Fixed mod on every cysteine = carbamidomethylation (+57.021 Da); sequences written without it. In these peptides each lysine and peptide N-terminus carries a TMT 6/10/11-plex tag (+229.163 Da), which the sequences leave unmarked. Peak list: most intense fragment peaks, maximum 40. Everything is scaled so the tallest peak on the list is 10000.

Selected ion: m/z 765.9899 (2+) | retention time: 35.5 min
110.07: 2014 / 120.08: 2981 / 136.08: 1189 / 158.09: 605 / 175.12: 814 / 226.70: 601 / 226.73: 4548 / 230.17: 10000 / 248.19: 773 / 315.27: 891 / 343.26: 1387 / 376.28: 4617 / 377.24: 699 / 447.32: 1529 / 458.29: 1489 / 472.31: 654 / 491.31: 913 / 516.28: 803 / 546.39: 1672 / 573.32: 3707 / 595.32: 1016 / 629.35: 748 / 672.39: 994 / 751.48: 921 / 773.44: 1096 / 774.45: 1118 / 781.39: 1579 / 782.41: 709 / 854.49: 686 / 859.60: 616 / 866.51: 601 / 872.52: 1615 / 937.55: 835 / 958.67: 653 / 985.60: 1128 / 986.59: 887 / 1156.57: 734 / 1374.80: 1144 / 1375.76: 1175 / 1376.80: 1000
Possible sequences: {"LDDVTVIVAK": "99%"}
Elemental formula: C64[13C]8H125N13[15N]2O20; Calculated monoisotopic mass: 1529.9434 Da; Precursor mass error: +14.2 ppm; Intensity explained: 54%; Bonds covered: 9 of 9; Precursor neutral mass: 1529.965 Da
Peaks accounted for: cleaved tag at 230.17 | a1 at 315.27 | b1 at 343.26 | y1 at 376.28 | y2 at 447.32 | b2 at 458.29 | y3 at 546.39 | b3 at 573.32 | b4 at 672.39 | b5 at 773.44 | b6-H2O at 854.49 | y6 at 859.60 | b6 at 872.52 | y7 at 958.67 | b7 at 985.60 | b7 13C at 986.59

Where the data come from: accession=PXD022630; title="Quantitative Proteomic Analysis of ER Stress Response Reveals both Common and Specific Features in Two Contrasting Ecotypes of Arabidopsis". The sample was prepared from Arabidopsis thaliana. Experimental condition: material: whole seedlings. Digestion was done with trypsin. Which instrument and fragmentation? Q Exactive and HCD.